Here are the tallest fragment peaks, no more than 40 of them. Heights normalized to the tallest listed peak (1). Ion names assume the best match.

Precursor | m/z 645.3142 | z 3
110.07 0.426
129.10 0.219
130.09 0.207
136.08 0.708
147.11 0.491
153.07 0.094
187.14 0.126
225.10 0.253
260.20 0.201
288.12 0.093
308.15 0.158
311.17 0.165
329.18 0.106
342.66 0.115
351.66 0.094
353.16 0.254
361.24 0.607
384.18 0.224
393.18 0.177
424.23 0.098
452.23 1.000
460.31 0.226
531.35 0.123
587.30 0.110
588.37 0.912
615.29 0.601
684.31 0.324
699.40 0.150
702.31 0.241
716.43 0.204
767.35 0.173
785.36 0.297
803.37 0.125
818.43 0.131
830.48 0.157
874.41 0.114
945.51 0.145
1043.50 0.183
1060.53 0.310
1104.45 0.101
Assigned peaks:
* 147.11 = y1
* 260.20 = y2
* 361.24 = y3
* 460.31 = y4
* 531.35 = y5
* 588.37 = y6
* 716.43 = y7
* 830.48 = y8
* 945.51 = y9
* 1060.53 = y10
* 225.10 = b2
* 353.16 = b3
* 452.23 = b4
* 615.29 = b5
* 308.15 = b5(2+)
* 351.66 = b6(2+)
* 803.37 = b7
* 874.41 = b8
* 129.10 = y1-H2O
* 130.09 = y1-NH3
* 699.40 = y7-NH3
* 1043.50 = y10-NH3
* 684.31 = b6-H2O
* 342.66 = b6-H2O(2+)
* 785.36 = b7-H2O
* 393.18 = b7-H2O(2+)
* 424.23 = a4
* 587.30 = a5
* 288.12 = int. TAD
* 329.18 = int. GAVT
* 110.07 = imm(H)
* 136.08 = imm(Y)
Top hit: HSQVYSTADDNQGAVTIK (secure, 99%)
Molecular formula: C81H128N24O31; Calculated monoisotopic mass: 1932.9177 Da; Error: +1.6 ppm; Share of listed intensity explained: 88%; Bond coverage: 16 of 17; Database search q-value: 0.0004; Protein match: Chaperone protein DnaK (dnaK, Q2SYZ4); Species: Burkholderia thailandensis; Order not shown by the fragments: H1-S2

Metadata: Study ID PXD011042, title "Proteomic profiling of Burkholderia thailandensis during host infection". Species listed for the study: Homo sapiens and Burkholderia thailandensis. Click reaction with biotin-alkyne and streptavidin enrichment; short SDS-PAGE lane cut into 10 bands, in-gel trypsin digestion; nanoLC C18 coupled to Q Exactive, data-dependent top-15, label-free spectral counting. Recorded for this sample: extract: total lysate (input); fraction: gel band 10. Proteolytic enzyme: trypsin. Instrument for these spectra: Q Exactive.